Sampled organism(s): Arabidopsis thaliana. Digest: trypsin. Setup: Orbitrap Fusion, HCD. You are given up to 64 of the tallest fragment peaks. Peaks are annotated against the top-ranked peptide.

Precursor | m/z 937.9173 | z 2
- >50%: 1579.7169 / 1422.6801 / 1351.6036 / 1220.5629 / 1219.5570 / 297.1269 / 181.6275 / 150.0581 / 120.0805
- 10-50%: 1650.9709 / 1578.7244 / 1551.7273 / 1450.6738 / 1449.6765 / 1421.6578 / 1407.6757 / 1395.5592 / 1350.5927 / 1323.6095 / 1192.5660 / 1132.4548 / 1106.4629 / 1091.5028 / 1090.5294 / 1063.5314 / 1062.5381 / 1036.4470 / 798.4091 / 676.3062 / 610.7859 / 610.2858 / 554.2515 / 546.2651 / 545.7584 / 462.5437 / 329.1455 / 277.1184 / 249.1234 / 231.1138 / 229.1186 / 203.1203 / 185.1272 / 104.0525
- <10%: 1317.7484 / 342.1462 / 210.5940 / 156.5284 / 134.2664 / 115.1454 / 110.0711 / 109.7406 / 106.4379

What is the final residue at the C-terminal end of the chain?
Methionine, symbol M.

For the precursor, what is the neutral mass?
M = (m/z − 1.00728) × 2 = 1873.820 Da.

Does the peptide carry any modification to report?
Negative.

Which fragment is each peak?
y1 +M: 150.06
y2 +F: 297.13
b2 +LA: 185.13
b7: 798.41
b9 +YE: 1090.53
b9++: 545.76
b10 +E: 1219.56
b10++: 610.29
b11 +M: 1350.59
b12 +V: 1449.68
b13 +E: 1578.72
int(AEQ): 329.15
immonium M: 104.05
immonium F: 120.08

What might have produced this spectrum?
1) LAEQAERYEEMVEFM - firm, 99%

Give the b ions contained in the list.
b2, b7, b9, b10, b11, b12 and b13.

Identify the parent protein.
14-3-3-like protein GF14 nu (GRF7, Q96300), residues 14 to 28; number of other genes with the same peptide: 15.